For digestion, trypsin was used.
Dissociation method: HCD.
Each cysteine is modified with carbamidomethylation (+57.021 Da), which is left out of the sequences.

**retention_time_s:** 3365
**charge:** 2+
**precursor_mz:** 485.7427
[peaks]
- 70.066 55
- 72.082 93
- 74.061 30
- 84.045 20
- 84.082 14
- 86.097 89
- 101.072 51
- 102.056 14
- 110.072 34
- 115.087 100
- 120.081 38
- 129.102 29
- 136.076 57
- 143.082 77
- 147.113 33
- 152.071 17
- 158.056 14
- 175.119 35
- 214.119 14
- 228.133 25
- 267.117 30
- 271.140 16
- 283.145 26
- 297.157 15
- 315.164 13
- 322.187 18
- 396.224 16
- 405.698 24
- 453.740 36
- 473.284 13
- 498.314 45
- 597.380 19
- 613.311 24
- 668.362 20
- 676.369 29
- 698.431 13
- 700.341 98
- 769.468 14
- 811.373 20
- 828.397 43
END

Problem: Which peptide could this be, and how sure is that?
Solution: [Carbamyl]-VQSQYFR
Match probability: 0.98
Lower-ranked matches: n/a

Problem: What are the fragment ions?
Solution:
- immonium V, 72.082
- immonium Q-NH3, 84.045
- immonium Q, 101.072
- a1, 115.087
- immonium F, 120.081
- immonium Y, 136.076
- b1, 143.082
- y1, 175.119
- b2, 271.140
- y2, 322.187
- y6-H2O++, 405.698
- y4, 613.311
- y5, 700.341
- y6-NH3, 811.373
- y6, 828.397

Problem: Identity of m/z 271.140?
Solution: Assignment for m/z 271.140: b2, i.e. the first 2 residues (VQ), charge 1+.

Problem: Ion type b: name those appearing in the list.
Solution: b1 and b2.

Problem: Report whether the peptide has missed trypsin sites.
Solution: None present.

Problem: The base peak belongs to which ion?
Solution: Ion: a1. m/z: 115.087. Corresponds to the first residue (V), charge 1+, minus CO.